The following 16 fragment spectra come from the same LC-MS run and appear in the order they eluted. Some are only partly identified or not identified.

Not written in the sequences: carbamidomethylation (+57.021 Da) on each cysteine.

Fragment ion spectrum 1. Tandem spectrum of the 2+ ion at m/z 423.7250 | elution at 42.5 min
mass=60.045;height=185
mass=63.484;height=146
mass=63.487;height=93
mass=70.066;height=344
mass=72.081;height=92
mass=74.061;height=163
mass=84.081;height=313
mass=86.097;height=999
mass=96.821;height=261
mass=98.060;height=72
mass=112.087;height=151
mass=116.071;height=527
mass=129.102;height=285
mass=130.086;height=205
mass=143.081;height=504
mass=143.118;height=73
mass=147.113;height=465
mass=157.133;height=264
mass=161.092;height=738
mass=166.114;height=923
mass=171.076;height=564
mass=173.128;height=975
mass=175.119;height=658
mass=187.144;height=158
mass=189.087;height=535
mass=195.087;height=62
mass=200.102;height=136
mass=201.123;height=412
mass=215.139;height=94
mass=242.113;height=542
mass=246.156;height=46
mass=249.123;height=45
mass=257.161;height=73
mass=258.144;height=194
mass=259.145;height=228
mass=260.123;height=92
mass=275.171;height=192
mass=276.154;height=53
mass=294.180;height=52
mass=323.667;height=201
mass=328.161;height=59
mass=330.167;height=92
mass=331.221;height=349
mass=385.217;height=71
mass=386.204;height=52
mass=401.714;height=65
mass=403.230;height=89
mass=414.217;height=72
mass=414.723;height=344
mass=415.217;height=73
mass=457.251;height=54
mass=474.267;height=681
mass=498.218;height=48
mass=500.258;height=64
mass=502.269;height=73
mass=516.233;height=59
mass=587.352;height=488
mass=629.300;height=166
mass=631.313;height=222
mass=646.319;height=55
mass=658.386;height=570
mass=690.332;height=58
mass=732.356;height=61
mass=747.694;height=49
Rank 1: unassigned
Part of the spectrum fits: STAIAQQK (2+), giving 147.11 y1+, 189.09 b2+, 260.12 b3+, 275.17 y2+, 403.23 y3+, 474.27 y4+, 587.35 y5+, 658.39 y6+

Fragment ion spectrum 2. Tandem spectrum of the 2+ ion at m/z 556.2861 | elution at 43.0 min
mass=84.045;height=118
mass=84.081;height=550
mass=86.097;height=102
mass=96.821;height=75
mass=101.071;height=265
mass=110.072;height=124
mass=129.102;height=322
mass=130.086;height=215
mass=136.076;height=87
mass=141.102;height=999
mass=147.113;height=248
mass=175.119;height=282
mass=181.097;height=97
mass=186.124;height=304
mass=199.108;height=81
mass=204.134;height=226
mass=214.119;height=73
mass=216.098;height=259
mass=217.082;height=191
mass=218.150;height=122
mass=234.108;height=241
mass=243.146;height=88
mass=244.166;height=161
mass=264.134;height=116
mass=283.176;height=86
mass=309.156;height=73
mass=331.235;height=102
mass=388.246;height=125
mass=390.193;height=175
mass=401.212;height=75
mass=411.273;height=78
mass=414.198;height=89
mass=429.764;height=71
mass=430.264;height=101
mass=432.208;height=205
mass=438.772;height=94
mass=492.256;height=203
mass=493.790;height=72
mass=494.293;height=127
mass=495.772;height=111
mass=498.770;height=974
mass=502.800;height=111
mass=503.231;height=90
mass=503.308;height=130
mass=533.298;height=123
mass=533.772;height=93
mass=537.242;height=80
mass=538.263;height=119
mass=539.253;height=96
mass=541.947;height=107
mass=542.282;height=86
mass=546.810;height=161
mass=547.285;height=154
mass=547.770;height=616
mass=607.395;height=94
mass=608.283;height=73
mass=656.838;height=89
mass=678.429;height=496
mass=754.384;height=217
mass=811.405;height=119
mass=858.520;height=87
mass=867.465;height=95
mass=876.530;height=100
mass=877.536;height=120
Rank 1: no reliable match

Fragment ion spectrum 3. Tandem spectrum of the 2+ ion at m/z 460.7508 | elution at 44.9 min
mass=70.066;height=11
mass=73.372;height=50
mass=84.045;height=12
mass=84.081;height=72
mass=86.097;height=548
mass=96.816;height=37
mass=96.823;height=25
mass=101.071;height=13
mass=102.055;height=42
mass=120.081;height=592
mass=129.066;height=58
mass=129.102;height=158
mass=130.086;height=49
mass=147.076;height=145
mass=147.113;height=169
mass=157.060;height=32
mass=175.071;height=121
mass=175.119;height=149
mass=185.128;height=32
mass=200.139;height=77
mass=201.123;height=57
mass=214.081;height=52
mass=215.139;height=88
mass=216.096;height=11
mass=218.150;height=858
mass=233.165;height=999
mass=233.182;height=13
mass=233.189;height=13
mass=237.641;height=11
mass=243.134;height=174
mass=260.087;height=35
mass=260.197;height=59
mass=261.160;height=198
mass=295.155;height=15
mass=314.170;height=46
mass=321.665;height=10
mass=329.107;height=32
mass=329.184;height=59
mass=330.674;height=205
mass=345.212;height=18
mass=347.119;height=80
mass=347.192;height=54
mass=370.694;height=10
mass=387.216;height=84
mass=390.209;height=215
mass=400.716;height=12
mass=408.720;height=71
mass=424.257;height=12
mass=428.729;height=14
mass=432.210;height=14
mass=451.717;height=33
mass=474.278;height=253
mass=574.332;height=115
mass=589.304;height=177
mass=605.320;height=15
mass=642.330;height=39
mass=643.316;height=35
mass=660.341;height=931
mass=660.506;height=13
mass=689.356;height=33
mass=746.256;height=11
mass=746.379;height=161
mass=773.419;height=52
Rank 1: not identified
Part of the spectrum fits: SSGDLAGSAR (2+), giving 175.07 b2+, 175.12 y1+, 347.12 b4+, 390.21 y4+, 574.33 y6+, 689.36 y7+, 746.38 y8+

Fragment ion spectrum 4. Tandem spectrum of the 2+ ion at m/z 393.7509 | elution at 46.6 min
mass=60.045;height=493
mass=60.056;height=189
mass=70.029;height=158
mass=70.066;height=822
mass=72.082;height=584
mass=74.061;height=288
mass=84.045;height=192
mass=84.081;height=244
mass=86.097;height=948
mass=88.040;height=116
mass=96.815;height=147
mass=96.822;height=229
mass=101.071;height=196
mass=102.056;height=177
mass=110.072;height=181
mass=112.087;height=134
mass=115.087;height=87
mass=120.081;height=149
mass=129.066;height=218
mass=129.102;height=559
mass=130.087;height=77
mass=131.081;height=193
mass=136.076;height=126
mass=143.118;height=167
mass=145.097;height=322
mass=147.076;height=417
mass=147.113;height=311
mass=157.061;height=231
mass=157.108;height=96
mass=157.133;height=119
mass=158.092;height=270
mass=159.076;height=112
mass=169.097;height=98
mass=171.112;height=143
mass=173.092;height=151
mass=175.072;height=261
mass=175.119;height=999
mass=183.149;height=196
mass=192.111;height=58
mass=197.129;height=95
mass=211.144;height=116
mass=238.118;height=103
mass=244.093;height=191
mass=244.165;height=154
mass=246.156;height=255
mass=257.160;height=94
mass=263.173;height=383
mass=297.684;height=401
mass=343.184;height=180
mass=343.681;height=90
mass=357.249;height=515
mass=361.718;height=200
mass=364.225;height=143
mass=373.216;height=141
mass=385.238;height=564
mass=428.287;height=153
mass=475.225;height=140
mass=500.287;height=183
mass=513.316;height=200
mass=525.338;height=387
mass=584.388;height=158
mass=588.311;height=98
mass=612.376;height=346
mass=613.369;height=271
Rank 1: not identified

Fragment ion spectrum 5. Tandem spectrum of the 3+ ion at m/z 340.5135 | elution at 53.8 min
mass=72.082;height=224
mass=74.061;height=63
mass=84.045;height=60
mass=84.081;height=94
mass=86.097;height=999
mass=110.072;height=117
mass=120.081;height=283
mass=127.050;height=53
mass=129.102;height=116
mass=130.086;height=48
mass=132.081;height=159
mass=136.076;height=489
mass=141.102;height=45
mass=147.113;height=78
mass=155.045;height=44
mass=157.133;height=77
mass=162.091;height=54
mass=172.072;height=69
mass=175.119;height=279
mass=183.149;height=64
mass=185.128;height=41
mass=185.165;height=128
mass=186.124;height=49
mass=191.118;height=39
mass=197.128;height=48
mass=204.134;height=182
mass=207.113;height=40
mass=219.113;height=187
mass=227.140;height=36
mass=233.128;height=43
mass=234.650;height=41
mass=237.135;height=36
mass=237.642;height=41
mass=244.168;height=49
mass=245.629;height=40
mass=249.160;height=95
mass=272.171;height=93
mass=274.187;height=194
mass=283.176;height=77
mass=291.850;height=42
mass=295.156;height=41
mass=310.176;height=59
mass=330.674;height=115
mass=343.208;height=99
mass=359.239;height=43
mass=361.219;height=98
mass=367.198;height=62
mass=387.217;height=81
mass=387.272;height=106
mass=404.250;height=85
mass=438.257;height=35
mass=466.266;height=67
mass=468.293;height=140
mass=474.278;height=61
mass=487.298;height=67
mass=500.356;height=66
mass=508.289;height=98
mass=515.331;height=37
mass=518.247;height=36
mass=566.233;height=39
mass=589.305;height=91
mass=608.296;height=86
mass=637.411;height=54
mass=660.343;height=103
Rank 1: no reliable match

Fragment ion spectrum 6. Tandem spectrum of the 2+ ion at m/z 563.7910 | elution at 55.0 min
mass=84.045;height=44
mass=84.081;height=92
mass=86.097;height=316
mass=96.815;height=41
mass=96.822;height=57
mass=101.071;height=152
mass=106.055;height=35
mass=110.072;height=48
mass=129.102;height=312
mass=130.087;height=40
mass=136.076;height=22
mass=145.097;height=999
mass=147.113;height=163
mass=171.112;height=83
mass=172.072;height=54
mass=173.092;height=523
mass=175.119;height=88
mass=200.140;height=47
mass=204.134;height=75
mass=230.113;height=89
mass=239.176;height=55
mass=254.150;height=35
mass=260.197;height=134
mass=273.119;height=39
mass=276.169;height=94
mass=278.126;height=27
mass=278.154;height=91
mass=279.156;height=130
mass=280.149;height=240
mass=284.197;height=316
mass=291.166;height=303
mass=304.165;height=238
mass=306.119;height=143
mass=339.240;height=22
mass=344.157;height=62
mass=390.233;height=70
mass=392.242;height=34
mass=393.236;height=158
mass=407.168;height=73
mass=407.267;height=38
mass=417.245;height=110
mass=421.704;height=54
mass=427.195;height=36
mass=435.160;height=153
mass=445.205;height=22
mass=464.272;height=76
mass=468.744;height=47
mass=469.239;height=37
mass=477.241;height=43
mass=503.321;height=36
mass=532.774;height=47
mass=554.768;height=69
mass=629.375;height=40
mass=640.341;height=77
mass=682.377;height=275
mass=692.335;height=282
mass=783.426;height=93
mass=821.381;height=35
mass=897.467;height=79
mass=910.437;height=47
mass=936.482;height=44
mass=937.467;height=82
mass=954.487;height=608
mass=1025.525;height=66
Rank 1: no confident match

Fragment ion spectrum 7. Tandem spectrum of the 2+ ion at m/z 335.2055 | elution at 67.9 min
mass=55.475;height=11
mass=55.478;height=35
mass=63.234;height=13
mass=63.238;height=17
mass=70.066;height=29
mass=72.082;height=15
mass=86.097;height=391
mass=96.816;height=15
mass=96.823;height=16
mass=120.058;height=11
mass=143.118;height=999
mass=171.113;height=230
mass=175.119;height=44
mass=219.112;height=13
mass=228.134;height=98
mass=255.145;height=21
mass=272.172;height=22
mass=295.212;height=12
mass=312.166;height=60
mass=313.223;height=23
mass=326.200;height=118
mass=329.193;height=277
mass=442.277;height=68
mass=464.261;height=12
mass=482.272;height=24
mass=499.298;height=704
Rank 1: no reliable match

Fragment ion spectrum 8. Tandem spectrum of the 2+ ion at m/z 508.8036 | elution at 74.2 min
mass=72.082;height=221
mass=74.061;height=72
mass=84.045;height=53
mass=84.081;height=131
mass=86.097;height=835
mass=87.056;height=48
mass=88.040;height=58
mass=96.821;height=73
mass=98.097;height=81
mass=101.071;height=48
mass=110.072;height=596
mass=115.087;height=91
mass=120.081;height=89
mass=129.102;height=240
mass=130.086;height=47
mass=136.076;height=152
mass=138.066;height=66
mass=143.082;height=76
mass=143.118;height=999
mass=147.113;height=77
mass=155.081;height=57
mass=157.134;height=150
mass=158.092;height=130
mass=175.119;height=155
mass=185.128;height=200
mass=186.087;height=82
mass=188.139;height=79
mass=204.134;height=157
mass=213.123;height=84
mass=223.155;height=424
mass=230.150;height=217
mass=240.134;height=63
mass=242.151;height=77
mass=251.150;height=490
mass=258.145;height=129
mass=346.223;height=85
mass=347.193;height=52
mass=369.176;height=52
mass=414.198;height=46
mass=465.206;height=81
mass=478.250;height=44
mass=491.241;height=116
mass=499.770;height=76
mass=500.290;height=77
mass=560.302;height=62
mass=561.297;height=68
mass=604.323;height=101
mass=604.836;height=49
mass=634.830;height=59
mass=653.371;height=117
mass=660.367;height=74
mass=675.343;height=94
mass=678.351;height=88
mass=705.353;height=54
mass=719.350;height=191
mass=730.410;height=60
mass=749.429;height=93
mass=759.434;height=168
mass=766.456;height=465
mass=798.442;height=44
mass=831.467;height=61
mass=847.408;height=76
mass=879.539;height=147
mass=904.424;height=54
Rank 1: no peptide assigned

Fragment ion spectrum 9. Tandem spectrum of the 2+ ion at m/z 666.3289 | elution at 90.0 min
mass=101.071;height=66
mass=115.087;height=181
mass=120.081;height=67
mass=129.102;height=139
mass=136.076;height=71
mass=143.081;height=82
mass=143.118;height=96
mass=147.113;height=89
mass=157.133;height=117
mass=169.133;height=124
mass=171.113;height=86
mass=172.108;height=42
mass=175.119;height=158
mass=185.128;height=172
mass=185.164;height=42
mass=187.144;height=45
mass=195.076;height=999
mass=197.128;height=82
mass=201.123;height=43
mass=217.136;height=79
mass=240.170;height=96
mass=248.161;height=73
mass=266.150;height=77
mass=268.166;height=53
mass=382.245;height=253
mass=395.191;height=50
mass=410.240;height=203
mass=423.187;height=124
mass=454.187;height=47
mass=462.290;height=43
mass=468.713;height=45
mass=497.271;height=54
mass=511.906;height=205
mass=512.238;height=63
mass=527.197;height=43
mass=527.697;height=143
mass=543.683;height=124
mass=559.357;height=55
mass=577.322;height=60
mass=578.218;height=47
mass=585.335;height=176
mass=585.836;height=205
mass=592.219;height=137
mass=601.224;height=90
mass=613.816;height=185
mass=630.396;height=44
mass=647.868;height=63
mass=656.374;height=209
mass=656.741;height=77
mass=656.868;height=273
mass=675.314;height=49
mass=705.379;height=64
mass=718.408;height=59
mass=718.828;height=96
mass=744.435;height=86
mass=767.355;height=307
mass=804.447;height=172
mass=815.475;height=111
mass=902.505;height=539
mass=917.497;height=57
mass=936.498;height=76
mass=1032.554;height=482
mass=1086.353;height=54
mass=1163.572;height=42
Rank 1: not identified

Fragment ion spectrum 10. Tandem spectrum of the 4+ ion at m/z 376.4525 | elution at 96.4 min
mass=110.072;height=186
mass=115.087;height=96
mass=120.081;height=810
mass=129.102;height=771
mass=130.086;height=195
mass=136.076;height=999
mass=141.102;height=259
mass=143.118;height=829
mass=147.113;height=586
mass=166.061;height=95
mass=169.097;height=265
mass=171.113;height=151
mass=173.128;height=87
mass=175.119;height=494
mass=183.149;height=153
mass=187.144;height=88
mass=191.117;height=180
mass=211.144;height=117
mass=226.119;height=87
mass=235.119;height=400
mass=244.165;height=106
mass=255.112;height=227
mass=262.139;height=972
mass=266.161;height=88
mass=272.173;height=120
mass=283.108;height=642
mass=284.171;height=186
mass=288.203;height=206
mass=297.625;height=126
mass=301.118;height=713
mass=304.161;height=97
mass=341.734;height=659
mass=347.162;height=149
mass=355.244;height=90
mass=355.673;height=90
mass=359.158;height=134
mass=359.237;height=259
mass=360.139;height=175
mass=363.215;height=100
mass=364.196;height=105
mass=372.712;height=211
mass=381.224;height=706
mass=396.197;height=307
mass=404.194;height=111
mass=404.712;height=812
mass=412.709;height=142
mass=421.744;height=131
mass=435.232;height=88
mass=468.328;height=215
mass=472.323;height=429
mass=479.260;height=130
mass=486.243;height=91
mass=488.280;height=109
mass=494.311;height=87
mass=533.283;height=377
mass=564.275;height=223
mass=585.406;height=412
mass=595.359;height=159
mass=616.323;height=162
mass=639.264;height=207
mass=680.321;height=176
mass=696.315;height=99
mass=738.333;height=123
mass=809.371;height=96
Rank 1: AVGCHGLNVTIPHK (0.98)
Formula: C65H107N21O18S
Share of listed intensity explained: 25%
Annotation: 147.11 y1+, 284.17 y2+, 381.22 y3+, 191.12 y3++, 494.31 y4+, 595.36 y5+, 171.11 b2+, 809.37 b8+, 129.10 y1-H2O+, 130.09 y1-NH3+, 266.16 y2-H2O+, 363.22 y3-H2O+, 364.20 y3-NH3+, 143.12 a2+, 110.07 immonium H

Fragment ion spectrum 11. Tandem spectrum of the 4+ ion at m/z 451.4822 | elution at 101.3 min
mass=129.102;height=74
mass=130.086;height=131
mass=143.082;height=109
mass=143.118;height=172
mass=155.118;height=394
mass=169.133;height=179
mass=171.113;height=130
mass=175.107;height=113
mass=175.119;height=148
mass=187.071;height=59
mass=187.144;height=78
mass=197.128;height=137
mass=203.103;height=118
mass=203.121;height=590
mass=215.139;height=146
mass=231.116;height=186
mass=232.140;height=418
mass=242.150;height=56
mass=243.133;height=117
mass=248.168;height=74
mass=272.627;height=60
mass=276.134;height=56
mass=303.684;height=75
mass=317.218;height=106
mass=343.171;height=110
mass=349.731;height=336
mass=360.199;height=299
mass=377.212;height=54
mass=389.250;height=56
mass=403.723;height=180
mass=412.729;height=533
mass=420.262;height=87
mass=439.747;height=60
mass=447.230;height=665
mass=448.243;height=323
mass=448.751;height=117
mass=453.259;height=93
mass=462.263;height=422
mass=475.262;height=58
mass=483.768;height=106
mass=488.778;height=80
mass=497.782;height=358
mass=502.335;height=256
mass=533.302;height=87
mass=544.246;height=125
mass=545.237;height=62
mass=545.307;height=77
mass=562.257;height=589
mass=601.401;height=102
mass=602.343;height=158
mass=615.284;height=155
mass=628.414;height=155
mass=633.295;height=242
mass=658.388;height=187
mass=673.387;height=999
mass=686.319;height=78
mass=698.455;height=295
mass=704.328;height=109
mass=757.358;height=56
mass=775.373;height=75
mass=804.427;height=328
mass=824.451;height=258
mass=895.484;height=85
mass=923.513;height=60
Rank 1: unidentified

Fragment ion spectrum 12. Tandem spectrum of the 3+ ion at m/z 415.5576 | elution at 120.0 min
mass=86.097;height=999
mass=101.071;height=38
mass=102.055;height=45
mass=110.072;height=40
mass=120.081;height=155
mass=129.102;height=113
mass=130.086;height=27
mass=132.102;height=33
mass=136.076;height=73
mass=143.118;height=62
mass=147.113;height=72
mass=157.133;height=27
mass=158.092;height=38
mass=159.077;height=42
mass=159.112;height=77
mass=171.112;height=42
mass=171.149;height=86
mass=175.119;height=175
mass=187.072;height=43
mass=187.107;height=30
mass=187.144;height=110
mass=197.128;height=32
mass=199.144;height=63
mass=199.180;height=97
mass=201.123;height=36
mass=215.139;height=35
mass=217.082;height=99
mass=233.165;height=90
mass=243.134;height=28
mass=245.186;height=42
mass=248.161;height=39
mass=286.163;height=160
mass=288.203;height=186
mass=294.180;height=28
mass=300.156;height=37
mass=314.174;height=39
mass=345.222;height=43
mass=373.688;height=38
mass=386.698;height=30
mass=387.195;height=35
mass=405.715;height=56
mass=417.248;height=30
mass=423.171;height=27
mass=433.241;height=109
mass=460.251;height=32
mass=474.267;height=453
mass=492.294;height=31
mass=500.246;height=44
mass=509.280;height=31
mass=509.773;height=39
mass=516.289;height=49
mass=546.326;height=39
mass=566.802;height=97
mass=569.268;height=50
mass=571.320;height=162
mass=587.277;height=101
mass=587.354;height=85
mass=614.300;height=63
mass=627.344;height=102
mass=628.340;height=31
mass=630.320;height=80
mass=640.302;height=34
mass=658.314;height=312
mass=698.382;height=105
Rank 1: DRLDSAIGEIR (0.98)
Formula: C51H89N17O19
Share of listed intensity explained: 52%
Annotation: 175.12 y1+, 288.20 y2+, 417.25 y3+, 474.27 y4+, 587.35 y5+, 294.18 y5++, 500.25 b4+, 587.28 b5+, 658.31 b6+, 158.09 y1-NH3+, 569.27 b5-H2O+, 640.30 b6-H2O+, 630.32 a6+, 143.12 int(IG-CO), 159.08 int(SA), 171.11 int(IG), 187.07 int(GE), 215.14 int(EI-CO), 243.13 int(EI), 300.16 int(IGE), 86.10 immonium L/I, 102.06 immonium E
Probably co-isolated: LRLEDAINATK (3+), giving 147.11 y1+, 248.16 y2+, 433.24 y4+, 546.33 y5+, 627.34 b5+, 698.38 b6+

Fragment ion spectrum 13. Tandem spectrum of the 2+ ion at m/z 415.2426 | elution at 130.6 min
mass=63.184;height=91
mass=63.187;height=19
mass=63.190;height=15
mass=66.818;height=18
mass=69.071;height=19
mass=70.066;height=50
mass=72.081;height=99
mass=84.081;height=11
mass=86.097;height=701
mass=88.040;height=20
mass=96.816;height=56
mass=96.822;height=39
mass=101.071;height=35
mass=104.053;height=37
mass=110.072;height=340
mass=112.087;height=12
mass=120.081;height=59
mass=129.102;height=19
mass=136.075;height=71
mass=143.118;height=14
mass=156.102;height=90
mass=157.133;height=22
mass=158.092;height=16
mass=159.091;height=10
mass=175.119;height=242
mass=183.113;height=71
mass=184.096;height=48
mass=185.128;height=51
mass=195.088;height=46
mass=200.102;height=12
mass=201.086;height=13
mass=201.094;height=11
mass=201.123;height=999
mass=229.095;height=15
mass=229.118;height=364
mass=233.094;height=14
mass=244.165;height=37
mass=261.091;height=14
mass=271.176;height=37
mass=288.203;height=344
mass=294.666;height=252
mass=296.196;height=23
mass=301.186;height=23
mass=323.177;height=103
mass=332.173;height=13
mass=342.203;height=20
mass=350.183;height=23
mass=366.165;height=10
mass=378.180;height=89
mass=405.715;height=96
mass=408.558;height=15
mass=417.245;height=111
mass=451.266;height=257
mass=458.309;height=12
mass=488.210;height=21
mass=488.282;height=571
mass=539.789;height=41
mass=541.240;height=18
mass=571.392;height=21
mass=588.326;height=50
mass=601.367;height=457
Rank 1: DLIAEIR (0.70)
Annotation: 175.12 y1+, 288.20 y2+, 417.25 y3+, 488.28 y4+, 601.37 y5+, 301.19 y5++, 229.12 b2+, 342.20 b3+, 158.09 y1-NH3+, 271.18 y2-NH3+, 88.04 a1+, 201.12 a2+, 157.13 int(IA-CO), 185.13 int(IA), 201.09 int(AE), 86.10 immonium L/I, 112.09 immonium R-NH3

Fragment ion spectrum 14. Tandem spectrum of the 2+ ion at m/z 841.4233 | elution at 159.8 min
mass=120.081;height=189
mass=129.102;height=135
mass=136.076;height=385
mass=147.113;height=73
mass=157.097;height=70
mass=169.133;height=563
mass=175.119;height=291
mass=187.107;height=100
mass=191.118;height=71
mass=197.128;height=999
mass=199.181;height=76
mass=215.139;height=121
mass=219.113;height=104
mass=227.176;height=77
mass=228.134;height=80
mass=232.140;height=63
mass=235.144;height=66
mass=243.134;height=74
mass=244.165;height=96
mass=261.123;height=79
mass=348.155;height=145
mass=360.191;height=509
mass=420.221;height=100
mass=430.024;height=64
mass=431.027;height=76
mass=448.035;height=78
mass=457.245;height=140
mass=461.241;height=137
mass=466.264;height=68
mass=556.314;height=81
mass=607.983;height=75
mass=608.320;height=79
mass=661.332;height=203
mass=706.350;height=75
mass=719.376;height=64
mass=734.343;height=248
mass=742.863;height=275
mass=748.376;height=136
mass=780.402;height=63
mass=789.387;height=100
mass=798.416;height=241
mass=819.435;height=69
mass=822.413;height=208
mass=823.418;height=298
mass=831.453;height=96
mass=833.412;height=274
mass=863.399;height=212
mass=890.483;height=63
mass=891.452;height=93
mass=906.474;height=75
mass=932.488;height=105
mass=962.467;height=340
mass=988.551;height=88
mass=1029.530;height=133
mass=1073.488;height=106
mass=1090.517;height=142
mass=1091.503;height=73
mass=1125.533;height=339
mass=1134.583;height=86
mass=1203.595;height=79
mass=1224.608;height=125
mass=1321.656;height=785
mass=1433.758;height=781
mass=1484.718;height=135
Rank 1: no peptide assigned

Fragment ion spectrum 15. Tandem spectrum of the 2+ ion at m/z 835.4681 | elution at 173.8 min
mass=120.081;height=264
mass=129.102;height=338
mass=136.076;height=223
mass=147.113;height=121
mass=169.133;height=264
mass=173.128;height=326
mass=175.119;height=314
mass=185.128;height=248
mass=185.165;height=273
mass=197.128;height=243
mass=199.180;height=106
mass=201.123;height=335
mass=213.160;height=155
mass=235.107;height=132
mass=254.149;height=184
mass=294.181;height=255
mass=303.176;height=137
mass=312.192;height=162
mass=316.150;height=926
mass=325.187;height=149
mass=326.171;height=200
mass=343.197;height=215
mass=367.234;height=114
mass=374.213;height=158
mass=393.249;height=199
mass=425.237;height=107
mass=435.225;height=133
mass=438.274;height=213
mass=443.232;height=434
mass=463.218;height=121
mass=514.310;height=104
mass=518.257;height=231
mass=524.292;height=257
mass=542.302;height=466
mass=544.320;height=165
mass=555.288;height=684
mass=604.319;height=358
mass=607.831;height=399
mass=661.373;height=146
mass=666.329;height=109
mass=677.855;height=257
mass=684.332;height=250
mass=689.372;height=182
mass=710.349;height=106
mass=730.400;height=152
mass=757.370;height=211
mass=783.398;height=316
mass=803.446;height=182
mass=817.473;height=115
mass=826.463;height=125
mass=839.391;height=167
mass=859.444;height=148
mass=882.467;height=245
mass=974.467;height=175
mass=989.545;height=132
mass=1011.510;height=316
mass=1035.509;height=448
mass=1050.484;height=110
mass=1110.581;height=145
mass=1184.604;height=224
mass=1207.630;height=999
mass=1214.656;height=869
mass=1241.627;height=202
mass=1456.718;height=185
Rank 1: unassigned
Part of the spectrum fits: SLDFPVEVVEPGPER (2+), giving 175.12 y1+, 201.12 b2+, 316.15 b3+, 463.22 b4+, 555.29 y5+, 684.33 y6+, 783.40 y7+, 882.47 y8+, 1011.51 y9+, 1110.58 y10+, 1207.63 y11+

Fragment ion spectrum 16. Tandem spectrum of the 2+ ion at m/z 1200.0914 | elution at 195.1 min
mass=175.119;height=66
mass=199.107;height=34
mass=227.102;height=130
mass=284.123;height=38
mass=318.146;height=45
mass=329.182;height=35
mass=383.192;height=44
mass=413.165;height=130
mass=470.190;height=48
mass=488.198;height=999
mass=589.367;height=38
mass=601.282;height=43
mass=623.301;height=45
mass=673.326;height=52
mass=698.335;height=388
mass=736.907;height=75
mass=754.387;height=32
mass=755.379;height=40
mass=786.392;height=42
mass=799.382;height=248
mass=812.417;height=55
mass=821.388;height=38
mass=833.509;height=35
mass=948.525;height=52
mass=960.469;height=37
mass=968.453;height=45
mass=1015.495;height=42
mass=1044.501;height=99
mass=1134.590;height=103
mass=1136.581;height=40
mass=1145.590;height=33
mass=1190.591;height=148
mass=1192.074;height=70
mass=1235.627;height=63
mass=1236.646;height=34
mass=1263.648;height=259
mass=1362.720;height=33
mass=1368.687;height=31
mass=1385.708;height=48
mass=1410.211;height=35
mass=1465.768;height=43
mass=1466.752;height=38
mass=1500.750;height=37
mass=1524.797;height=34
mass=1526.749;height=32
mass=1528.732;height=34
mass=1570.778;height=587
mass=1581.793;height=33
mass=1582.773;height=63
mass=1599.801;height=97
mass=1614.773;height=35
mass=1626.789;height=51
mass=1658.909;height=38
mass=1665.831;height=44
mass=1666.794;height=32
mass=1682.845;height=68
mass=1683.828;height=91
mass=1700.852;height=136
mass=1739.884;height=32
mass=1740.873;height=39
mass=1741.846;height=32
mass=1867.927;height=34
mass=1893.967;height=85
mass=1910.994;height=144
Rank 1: none found

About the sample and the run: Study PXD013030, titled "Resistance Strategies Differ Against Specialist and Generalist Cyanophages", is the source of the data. Sample details: organism: Synechococcus; treatment: uninfected. The proteins were cleaved with trypsin. Peptides were fragmented with HCD and the spectra were recorded on Q Exactive.